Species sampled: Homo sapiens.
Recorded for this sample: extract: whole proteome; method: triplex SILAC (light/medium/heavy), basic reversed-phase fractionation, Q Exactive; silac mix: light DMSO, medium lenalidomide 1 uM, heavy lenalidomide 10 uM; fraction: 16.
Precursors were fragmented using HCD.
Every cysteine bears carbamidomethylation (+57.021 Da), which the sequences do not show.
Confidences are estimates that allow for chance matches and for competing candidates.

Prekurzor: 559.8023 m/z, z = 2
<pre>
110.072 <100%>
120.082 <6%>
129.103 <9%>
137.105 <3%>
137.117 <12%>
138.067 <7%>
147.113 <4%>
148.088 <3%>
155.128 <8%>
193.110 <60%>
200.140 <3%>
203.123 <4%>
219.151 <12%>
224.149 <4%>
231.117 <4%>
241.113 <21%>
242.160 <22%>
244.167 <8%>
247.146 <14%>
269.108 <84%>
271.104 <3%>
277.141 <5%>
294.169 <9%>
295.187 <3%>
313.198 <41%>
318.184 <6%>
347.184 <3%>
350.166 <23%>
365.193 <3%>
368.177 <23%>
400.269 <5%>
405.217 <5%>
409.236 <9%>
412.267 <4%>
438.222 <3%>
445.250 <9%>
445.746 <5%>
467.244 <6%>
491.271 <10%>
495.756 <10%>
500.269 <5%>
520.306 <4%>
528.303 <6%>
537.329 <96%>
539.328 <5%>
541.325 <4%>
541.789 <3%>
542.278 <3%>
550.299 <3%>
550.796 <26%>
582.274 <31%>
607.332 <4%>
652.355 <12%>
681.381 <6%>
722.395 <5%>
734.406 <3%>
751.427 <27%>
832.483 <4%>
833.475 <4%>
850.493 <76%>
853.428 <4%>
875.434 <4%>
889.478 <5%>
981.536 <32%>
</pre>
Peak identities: y1 +K = 147.113 | y2 +P = 244.167 | y3 +R = 400.269 | y4 +H = 537.329 | y5 +D = 652.355 | y6 +V = 751.427 | y7 +V = 850.493 | y8 +M = 981.536 | y8++ = 491.271 | b2 +HM = 269.108 | b3 +V = 368.177 | b4 +V = 467.244 | b5 +D = 582.274 | b7 +HR = 875.434 | b7++ = 438.222 | y1-H2O = 129.103 | y4-NH3 = 520.306 | y7-H2O = 832.483 | y7-NH3 = 833.475 | b3-H2O = 350.166 | a2 = 241.113 | p-H2O++ = 550.796 | internal MV-CO = 203.123 | internal MV = 231.117 | internal HR = 294.169 | imm. H = 110.072
Match: HMVVDHRPK (confidence 99%)
Precursor error: +7.7 ppm
Source protein: RNA-binding protein 27 (RBM27, Q9P2N5)
Order taken from the database: none